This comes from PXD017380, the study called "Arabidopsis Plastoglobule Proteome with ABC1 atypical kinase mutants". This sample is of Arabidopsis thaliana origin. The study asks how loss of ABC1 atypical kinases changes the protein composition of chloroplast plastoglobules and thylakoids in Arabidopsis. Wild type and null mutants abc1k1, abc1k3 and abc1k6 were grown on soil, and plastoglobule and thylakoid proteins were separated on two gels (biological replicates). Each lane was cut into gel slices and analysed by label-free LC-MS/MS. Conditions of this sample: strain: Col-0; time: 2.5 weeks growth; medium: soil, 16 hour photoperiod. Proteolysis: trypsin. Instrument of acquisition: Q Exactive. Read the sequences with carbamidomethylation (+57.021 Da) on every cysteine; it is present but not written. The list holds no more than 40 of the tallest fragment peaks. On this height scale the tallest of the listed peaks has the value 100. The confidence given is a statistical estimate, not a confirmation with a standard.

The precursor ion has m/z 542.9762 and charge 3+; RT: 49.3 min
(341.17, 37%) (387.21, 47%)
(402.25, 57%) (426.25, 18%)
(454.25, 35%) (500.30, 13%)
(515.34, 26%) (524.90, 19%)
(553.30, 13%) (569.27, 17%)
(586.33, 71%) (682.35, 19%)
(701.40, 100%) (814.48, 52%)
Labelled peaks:
- y3 +VQR, 402.25
- y4 +I, 515.34
- y6 +DA, 701.40
- y7 +L, 814.48
- b6-H2O, 553.30
- b7-H2O, 682.35
Candidate: EGIGITEILDAIVQR, 90%
Elemental formula: C71H123N19O24
Monoisotopic mass: 1625.8988 Da
Mass error: +4.9 ppm
Explained intensity: 51%
Order not shown by the fragments: E1-I8, D10-A11, V13-R15